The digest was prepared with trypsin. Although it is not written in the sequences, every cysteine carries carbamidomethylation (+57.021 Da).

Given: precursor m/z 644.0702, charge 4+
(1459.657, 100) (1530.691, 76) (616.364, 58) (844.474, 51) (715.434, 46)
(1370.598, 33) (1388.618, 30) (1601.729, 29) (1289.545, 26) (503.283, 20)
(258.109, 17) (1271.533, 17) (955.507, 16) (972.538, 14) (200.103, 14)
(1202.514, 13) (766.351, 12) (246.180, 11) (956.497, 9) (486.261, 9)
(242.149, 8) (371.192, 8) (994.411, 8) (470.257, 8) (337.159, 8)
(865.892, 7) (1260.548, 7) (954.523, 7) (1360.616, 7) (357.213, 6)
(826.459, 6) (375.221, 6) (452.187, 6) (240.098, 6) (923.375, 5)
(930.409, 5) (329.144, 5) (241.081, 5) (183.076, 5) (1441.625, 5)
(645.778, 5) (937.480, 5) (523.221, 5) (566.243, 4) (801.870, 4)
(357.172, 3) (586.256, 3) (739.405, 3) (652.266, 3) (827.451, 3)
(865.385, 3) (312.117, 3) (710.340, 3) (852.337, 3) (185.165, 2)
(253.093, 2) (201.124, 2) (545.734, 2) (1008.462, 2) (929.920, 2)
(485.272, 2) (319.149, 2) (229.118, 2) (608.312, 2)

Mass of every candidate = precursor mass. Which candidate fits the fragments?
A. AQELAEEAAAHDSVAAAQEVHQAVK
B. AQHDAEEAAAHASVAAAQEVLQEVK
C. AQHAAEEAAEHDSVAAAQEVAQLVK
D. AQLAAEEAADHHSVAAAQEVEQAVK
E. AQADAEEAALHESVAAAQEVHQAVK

B; AQHDAEEAAAHASVAAAQEVLQEVK. Matching b and y ions: 4 for A, 24 for B, 5 for C, 3 for D and 4 for E.

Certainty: 99%
What each peak is:
m/z 183.076: b2-NH3
m/z 200.103: b2
m/z 201.124: int. EV-CO
m/z 229.118: int. EV
m/z 240.098: int. QE-H2O
m/z 242.149: int. LQ
m/z 246.180: y2
m/z 253.093: int. HD
m/z 258.109: int. QE
m/z 319.149: b3-H2O
m/z 329.144: int. AQE
m/z 337.159: b3
m/z 357.213: y3-H2O
m/z 371.192: int. LQE
m/z 375.221: y3
m/z 452.187: b4
m/z 470.257: int. QEVL
m/z 485.272: y4-H2O
m/z 486.261: y4-NH3
m/z 503.283: y4
m/z 523.221: b5
m/z 566.243: b11++
m/z 616.364: y5
m/z 652.266: b6
m/z 715.434: y6
m/z 826.459: y7-H2O
m/z 827.451: y7-NH3
m/z 844.474: y7
m/z 852.337: b8
m/z 865.385: b18++
m/z 923.375: b9
m/z 929.920: b19++
m/z 954.523: y8-H2O
m/z 955.507: y8-NH3
m/z 972.538: y8
m/z 994.411: b10
m/z 1202.514: b12
m/z 1271.533: b13-H2O
m/z 1289.545: b13
m/z 1360.616: a14
m/z 1370.598: b14-H2O
m/z 1388.618: b14
m/z 1441.625: b15-H2O
m/z 1459.657: b15
m/z 1530.691: b16
m/z 1601.729: b17